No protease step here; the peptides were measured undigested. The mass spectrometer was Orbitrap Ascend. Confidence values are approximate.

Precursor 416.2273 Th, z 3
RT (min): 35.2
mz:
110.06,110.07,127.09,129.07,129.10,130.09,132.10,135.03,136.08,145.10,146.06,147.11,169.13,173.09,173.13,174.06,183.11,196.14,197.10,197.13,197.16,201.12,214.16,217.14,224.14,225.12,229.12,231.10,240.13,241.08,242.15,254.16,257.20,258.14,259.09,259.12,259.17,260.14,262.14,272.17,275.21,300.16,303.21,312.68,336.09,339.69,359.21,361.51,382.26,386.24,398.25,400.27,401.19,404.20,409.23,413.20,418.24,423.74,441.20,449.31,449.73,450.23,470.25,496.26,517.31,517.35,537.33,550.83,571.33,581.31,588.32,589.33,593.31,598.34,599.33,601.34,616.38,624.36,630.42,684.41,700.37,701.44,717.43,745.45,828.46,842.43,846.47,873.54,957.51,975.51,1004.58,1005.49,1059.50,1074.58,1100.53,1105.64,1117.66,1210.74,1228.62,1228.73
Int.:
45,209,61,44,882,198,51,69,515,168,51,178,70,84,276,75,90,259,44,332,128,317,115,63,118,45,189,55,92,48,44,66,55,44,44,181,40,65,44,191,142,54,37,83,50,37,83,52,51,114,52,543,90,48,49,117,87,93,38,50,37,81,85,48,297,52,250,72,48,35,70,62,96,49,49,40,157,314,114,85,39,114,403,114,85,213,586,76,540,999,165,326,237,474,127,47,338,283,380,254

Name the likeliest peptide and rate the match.
ATVEETVVRDK (prob. 99%)

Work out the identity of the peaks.
129.10	y1-H2O
130.09	y1-NH3
145.10	a2
147.11	y1
173.09	b2
262.14	y2
418.24	y3
423.74	y7 2+
517.31	y4
588.32	y10 2+
616.38	y5
717.43	y6
828.46	y7-H2O
846.47	y7
957.51	y8-H2O
975.51	y8
1074.58	y9
Probably co-isolated: KIMKDILEKK (3+), giving y2 275.21, y5 630.42, y6 745.45, y7 873.54, y8 1004.58, y9 1117.66